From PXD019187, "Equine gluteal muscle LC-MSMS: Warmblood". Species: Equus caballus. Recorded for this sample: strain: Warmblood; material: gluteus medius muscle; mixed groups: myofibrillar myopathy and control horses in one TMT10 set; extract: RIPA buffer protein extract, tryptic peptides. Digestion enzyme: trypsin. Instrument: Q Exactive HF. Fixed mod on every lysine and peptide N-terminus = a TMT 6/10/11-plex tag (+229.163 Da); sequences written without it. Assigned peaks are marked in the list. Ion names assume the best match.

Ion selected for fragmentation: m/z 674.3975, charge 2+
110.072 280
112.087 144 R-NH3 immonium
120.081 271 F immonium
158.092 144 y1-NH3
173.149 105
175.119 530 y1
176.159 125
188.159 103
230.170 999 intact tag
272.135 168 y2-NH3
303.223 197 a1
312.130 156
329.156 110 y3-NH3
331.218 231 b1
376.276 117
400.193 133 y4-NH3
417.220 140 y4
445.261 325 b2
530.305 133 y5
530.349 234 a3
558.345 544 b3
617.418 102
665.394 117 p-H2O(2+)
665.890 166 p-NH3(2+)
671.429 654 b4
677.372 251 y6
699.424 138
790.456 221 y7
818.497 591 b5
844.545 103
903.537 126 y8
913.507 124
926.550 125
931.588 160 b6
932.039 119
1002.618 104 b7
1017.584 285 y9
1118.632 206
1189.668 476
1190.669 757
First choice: TNLIFLAGNR 0.99
Calculated mass: 1346.7873 Da
Precursor error: -5.1 ppm
Explained intensity: 70%
Bond coverage: 8 of 9
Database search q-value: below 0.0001
Protein: Alanyl-tRNA editing protein Aarsd1 (AARSD1, A0A9L0RPV6)
Position in protein: 236-245
Species: Equus caballus
Residues whose order the peaks leave open: G8-N9